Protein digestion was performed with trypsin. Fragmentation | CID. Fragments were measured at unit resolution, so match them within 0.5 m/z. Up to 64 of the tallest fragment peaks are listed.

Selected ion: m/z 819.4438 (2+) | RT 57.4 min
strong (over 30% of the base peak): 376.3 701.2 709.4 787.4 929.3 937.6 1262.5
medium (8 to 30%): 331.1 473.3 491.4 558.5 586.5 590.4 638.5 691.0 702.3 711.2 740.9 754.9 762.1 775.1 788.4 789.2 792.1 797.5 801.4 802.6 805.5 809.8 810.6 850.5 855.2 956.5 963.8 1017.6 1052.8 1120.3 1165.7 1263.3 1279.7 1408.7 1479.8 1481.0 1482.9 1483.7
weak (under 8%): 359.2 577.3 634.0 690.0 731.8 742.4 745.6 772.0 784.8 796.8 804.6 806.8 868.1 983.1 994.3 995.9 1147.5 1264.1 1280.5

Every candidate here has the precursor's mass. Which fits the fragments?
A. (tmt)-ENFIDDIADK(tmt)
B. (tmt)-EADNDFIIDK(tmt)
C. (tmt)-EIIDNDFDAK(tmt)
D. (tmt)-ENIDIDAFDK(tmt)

D, (tmt)-ENIDIDAFDK(tmt). The b and y ions that match come to 9 for A, 6 for B, 6 for C and 15 for D.

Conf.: 0.99
Labelled peaks:
b4 701.2
b6 929.3
y4 709.4
y1 376.3
y6 937.6
b9 1262.5
b5-NH3 797.5
y3 638.5
precursor-H2O²⁺ 810.6
b2 473.3
y9 1279.7
y8 1165.7
y2 491.4
a1 331.1
b3 586.5
b4 M+1 702.3
a3 558.5
y9 M+1 1280.5